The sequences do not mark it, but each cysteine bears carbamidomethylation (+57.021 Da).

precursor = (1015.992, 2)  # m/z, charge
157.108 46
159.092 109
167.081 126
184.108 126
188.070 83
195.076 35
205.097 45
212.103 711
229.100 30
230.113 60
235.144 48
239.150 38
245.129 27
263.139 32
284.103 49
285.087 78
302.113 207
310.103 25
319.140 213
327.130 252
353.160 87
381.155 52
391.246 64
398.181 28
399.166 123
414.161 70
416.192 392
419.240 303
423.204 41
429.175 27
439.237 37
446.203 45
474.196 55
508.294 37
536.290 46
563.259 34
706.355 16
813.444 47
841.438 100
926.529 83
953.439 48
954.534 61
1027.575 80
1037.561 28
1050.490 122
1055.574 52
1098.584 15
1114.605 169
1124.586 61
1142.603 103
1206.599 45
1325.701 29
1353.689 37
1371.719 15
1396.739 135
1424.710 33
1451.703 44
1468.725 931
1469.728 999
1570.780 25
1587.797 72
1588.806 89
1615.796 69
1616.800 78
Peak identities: 205.10 = y1+ +W | 319.14 = y2+ +N | 416.19 = y3+ +P | 563.26 = y4+ +F | 263.14 = b2+ +YV | 419.24 = b3+ +R | 841.44 = b7+ | 1055.57 = b9+ +LT | 1142.60 = b10+ +S | 1353.69 = b12+ +PN | 1468.73 = b13+ +D | 1615.80 = b14+ +F | 302.11 = y2-NH3+ | 398.18 = y3-H2O+ | 399.17 = y3-NH3+ | 245.13 = b2-H2O+ | 1037.56 = b9-H2O+ | 1124.59 = b10-H2O+ | 1451.70 = b13-NH3+ | 235.14 = a2+ | 391.25 = a3+ | 813.44 = a7+ | 1027.58 = a9+ | 1114.61 = a10+ | 1325.70 = a12+ | 1587.80 = a14+ | 184.11 = PN-CO internal | 212.10 = PN internal | 229.10 = PM internal | 327.13 = PND internal | 414.16 = SPND internal | 423.20 = PPPM internal | 439.24 = PPML internal | 474.20 = PNDF internal | 536.29 = PPPML internal | 159.09 = imm W | 1469.73 = b13+ iso1 | 1588.81 = a14+ iso1 | 1616.80 = b14+ iso1
Putative peptide: YVRPPPMLTSPNDFPNW, probability 0.70 / YVRPPPMITSPNDFPNW, probability 0.30
Mass alone cannot separate the I and L versions.
Observed mass: 2029.969 Da

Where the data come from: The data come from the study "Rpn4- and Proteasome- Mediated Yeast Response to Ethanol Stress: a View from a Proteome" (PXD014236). The sample derives from Saccharomyces cerevisiae. Proteins were cut into peptides with trypsin. The mass spectrometer was Q Exactive HF.